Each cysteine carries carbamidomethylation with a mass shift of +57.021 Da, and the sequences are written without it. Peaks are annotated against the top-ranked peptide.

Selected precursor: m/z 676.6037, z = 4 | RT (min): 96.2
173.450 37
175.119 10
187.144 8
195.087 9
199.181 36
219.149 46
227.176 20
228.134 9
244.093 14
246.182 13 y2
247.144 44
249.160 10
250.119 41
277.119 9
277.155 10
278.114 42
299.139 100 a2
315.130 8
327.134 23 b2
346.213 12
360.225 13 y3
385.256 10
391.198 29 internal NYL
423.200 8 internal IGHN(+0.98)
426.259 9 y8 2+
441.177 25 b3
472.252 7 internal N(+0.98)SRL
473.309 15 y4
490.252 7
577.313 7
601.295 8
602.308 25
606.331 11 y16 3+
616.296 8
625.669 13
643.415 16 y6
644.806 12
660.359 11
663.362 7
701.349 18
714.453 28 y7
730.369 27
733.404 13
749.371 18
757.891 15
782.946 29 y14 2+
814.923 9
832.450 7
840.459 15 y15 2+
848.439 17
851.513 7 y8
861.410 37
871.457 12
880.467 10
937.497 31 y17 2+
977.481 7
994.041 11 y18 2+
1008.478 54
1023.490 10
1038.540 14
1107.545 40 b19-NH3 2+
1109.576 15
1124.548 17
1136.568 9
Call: YYNYLIGHN(+0.98)SRLDELHAGILNVK
Confidence in the match: 98%
Modifications: deamidation on N9 | Formula: C123H187N33O36 | Calculated mass: 2702.3816 Da | Precursor mass error: +1.5 ppm | Explained intensity: 36% | Backbone bonds with an ion: 13 of 22 | Source protein: DegT/DnrJ/EryC1/StrS aminotransferase family protein (degT, D5RFH1) | Measured neutral mass: 2702.386 Da

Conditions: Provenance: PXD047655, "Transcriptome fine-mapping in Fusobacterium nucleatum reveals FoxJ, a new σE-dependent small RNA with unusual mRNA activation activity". The biological material was derived from Fusobacterium nucleatum subsp. nucleatum ATCC 23726. Sample details: strain: ATCC 23726; material: cells; genome: NZ_CP028109.1. Digest: trypsin. For these measurements the instrument was Orbitrap Fusion and fragmentation was done by HCD.